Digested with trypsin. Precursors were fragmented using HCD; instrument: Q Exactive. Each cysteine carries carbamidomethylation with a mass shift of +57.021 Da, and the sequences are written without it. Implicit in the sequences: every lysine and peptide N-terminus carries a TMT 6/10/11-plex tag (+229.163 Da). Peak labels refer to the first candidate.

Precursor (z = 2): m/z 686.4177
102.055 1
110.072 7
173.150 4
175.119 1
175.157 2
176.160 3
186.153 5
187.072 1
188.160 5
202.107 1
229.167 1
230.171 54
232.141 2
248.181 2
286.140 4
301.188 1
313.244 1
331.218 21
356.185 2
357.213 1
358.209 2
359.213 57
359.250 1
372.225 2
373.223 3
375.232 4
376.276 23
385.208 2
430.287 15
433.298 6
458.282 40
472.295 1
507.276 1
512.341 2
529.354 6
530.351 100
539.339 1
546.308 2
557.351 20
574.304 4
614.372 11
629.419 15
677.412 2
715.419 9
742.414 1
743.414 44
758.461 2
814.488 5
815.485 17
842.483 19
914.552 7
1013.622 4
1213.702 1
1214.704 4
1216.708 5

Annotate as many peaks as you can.
376.276 is y(1)+ +K, 433.298 is y(2)+ +G, 530.351 is y(3)+ +P, 629.419 is y(4)+ +V, 758.461 is y(5)+ +E, 815.485 is y(6)+ +G, 914.552 is y(7)+ +V, 1013.622 is y(8)+ +V, 359.213 is b(1)+ +E, 458.282 is b(2)+ +V, 557.351 is b(3)+ +V, 614.372 is b(4)+ +G, 743.414 is b(5)+ +E, 842.483 is b(6)+ +V, 359.250 is y(1)-NH3+, 512.341 is y(3)-H2O+, 539.339 is b(3)-H2O+, 331.218 is a(1)+, 430.287 is a(2)+, 529.354 is a(3)+, 715.419 is a(5)+, 814.488 is a(6)+, 677.412 is p-H2O++, 187.072 is GE internal, 286.140 is VGE internal, 385.208 is VVGE internal, 102.055 is immonium E, 230.171 is whole tag

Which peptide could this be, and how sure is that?
EVVGEVPGK, very strong

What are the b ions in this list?
b1, b2, b3, b4, b5 and b6.